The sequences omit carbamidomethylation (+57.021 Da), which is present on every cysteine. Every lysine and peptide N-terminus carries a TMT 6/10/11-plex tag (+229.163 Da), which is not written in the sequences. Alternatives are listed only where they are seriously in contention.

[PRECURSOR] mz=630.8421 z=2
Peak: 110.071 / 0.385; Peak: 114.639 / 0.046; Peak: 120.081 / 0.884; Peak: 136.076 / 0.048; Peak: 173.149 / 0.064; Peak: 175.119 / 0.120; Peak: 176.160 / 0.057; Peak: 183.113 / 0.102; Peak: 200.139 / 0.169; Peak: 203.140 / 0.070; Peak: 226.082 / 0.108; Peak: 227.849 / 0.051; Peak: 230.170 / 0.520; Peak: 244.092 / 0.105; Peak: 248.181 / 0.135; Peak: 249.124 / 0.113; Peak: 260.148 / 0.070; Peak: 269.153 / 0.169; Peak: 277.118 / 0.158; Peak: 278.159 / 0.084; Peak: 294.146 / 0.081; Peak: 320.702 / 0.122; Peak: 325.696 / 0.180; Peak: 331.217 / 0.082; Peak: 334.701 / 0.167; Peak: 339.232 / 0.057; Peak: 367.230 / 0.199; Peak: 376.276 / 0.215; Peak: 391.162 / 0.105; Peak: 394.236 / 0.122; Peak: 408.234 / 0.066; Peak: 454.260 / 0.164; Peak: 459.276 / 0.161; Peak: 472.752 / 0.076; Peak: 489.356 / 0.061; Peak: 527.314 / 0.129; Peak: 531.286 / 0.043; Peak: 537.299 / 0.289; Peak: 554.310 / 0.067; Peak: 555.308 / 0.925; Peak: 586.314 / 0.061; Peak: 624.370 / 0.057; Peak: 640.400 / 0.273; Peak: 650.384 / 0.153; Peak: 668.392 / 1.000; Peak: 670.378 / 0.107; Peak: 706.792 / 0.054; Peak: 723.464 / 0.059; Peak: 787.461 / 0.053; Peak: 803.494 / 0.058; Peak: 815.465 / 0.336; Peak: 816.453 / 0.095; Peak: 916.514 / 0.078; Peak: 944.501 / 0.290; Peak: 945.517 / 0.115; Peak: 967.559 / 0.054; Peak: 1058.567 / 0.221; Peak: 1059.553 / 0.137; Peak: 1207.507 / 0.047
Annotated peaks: y2 +LA at 203.140, b1 +H at 367.230, b2 +S at 454.260, b3 +T at 555.308, b4 +I at 668.392, b4^2 at 334.701, b5 +F at 815.465, b5^2 at 408.234, b6 +E at 944.501, b6^2 at 472.752, b7 +N at 1058.567, b8^2 +L at 586.314, b3-H2O at 537.299, b4-H2O at 650.384, b4-H2O^2 at 325.696, a1 at 339.232, a3 at 527.314, a4 at 640.400, a5 at 787.461, a6 at 916.514, internal-EN-H2O at 226.082, internal-EN at 244.092, internal-FE-CO at 249.124, internal-FE at 277.118, internal-FEN at 391.162, immonium H at 110.071, immonium F at 120.081, intact tag at 230.170
Hits: {"HSTIFENLA": "99%"}
Modified residues: only the fixed ones
Matched intensity: 72%
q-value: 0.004
From protein: Serotransferrin (TF, P02787)
Protein positions: 226-234
Organism: Homo sapiens
Observed mass: 1259.670 Da
Cleavage: one end was not made by the enzyme

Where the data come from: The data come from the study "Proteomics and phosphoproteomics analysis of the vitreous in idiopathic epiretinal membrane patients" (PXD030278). The origin of the sample is Homo sapiens. Sample conditions: material: vitreous humor. Proteins were digested with trypsin. MS2 spectra: HCD, acquired on Orbitrap Exploris 480.